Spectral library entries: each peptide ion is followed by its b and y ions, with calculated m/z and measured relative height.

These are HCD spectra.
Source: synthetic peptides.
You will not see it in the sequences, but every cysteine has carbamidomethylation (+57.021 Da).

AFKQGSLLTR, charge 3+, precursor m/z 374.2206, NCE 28
138.59/0.01 [y(2) 2+]
175.12/0.17 [y(1)]
195.13/0.05 [y(3) 2+]
219.11/0.06 [b(2)]
238.14/0.01 [b(4) 2+]
251.67/0.02 [y(4) 2+]
266.65/0.01 [b(5) 2+]
276.17/0.62 [y(2)]
310.16/0.01 [b(6) 2+]
347.21/0.01 [b(3)]
387.73/0.01 [y(7) 2+]
389.25/1.00 [y(3)]
451.77/0.39 [y(8) 2+]
475.27/0.02 [b(4)]
502.33/0.30 [y(4)]
525.31/0.12 [y(9) 2+]
532.29/0.02 [b(5)]
589.37/0.06 [y(5)]
619.32/0.09 [b(6)]
646.39/0.27 [y(6)]
732.40/0.03 [b(7)]
774.45/0.37 [y(7)]

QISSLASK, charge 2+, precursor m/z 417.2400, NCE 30
147.11/1.00 [y(1)]
234.14/0.30 [y(2)]
242.15/0.03 [b(2)]
305.18/0.26 [y(3)]
418.27/0.21 [y(4)]
505.30/0.12 [y(5)]
592.33/0.62 [y(6)]
687.37/0.02 [b(7)]
705.41/0.02 [y(7)]

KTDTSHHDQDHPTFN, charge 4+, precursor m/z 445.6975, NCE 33
133.06/1.00 [y(1)]
230.15/0.04 [b(2)]
280.13/0.04 [y(2)]
308.14/0.02 [b(8) 3+]
335.66/0.02 [b(6) 2+]
345.18/0.07 [b(3)]
370.82/0.01 [y(9) 3+]
404.19/0.08 [b(7) 2+]
434.85/0.19 [b(11) 3+]
445.52/0.01 [y(11) 3+]
446.22/0.02 [b(4)]
461.70/0.10 [b(8) 2+]
467.20/0.09 [b(12) 3+]
500.89/0.49 [b(13) 3+]
525.73/0.02 [b(9) 2+]
533.26/0.03 [b(5)]
549.91/0.03 [b(14) 3+]
555.73/0.02 [y(9) 2+]
583.25/0.26 [b(10) 2+]
651.78/0.83 [b(11) 2+]
670.32/0.17 [b(6)]
700.30/0.02 [b(12) 2+]
750.83/0.02 [b(13) 2+]
807.37/0.02 [b(7)]
922.40/0.02 [b(8)]
1165.49/0.06 [b(10)]